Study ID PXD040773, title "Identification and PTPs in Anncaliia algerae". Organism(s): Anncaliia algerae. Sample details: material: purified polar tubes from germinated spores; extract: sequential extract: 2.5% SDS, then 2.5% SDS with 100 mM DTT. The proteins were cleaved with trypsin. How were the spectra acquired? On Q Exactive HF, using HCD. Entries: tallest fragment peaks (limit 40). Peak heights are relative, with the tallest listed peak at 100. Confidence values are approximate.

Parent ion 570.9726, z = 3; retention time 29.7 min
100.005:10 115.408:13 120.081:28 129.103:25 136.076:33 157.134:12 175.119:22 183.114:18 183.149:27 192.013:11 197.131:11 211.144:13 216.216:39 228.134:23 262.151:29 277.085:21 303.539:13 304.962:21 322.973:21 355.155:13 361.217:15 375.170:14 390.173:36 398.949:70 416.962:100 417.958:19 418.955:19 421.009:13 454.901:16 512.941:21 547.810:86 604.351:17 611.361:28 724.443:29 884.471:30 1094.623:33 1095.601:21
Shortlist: {"AGVM[Oxidation]ELPLC[Carbamidomethyl]IHLVSR": 0.99}
Modified residues: oxidation on M4 and carbamidomethylation on C9
Chemical formula: C74H127N21O21S2
Theoretical neutral mass: 1709.8957 Da
Explained intensity: 30%
Species: Anncaliia algerae
Fragment matches: 547.810 [y9(2+)] | 884.471 [y7] | 724.443 [y6] | 262.151 [y2] | 611.361 [y5] | 228.134 [b3] | 175.119 [y1] | 604.351 [y10(2+)] | 361.217 [y3] | 375.170 [b4]